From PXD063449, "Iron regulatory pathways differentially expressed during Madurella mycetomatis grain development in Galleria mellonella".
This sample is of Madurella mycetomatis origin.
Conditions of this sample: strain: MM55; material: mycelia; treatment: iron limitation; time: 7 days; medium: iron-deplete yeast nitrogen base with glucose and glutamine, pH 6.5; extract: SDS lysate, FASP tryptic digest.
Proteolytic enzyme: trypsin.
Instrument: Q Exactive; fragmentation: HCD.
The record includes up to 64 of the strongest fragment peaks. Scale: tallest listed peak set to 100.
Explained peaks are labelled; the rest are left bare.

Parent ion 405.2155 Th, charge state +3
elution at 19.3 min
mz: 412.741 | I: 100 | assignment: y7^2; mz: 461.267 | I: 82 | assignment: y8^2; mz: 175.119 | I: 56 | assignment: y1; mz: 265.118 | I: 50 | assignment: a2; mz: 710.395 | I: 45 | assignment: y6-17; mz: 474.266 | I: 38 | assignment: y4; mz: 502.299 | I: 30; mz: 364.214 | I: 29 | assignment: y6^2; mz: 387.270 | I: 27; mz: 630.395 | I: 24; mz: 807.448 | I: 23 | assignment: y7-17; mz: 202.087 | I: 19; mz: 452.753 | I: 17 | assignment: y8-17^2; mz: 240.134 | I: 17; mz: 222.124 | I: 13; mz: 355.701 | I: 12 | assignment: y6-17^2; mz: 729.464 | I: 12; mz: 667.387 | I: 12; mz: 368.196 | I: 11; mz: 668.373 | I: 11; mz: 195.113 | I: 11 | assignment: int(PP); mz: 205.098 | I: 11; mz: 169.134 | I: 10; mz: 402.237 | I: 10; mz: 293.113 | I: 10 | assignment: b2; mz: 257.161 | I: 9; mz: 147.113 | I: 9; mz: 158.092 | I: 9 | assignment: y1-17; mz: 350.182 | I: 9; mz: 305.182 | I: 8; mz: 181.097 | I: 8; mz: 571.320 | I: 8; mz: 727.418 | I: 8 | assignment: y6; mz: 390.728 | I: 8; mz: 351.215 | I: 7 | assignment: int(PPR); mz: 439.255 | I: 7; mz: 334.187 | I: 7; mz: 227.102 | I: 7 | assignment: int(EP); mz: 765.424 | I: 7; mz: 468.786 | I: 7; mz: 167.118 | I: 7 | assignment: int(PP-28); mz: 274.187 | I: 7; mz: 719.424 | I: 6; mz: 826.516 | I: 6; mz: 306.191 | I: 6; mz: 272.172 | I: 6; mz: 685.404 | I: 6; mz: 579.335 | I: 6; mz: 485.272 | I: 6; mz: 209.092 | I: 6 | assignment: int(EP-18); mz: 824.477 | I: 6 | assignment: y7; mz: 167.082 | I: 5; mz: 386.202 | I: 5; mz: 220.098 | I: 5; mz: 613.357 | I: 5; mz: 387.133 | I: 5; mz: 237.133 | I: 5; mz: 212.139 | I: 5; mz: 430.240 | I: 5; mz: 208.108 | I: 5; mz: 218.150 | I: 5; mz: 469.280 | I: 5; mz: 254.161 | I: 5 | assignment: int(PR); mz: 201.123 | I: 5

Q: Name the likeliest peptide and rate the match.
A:
  YEPPPRPTTR (high)

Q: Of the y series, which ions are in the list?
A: y1, y4, y6, y7 and y8.